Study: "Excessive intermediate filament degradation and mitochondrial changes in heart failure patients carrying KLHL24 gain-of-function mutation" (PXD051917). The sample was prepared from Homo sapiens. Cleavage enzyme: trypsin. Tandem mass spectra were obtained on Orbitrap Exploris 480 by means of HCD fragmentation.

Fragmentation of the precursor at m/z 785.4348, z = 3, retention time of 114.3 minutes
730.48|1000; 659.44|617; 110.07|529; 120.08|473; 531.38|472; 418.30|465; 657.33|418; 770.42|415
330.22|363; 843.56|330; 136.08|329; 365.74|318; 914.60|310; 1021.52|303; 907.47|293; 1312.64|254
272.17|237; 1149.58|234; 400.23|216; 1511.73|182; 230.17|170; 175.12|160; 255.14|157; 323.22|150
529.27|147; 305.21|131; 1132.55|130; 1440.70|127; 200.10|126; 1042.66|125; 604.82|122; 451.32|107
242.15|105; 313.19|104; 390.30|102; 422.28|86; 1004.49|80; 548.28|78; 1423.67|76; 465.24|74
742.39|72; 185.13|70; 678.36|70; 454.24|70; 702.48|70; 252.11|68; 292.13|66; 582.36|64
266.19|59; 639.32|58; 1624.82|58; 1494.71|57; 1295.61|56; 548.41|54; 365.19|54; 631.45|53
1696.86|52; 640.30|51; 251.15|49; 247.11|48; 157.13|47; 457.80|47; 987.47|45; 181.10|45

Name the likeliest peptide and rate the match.
[TMTpro]-LLQALAQYQNHLQEQPR [99%]

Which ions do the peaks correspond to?
110.07 Imm-H | 136.08 Imm-Y | 157.13 AL-CO internal | 175.12 y1 | 185.13 AL internal | 200.10 QA internal | 242.15 LQ internal | 251.15 HL internal | 252.11 NH internal | 255.14 y2-NH3 | 272.17 y2 | 292.13 QY internal | 305.21 whole tag | 313.19 LQA internal | 365.19 NHL internal | 390.30 a1 | 400.23 y3 | 418.30 b1 | 454.24 y7^2 | 529.27 y4 | 531.38 b2 | 631.45 a3 | 639.32 y5-H2O | 640.30 y5-NH3 | 657.33 y5 | 659.44 b3 | 702.48 a4 | 730.48 b4 | 770.42 y6 | 843.56 b5 | 907.47 y7 | 914.60 b6 | 1004.49 y8-NH3 | 1021.52 y8 | 1042.66 b7 | 1132.55 y9-NH3 | 1149.58 y9 | 1295.61 y10-NH3 | 1312.64 y10 | 1423.67 y11-NH3 | 1440.70 y11 | 1494.71 y12-NH3 | 1511.73 y12 | 1624.82 y13

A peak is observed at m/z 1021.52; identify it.
Ion y8 is the peak at m/z 1021.52: the last 8 residues (NHLQEQPR), charge 1+.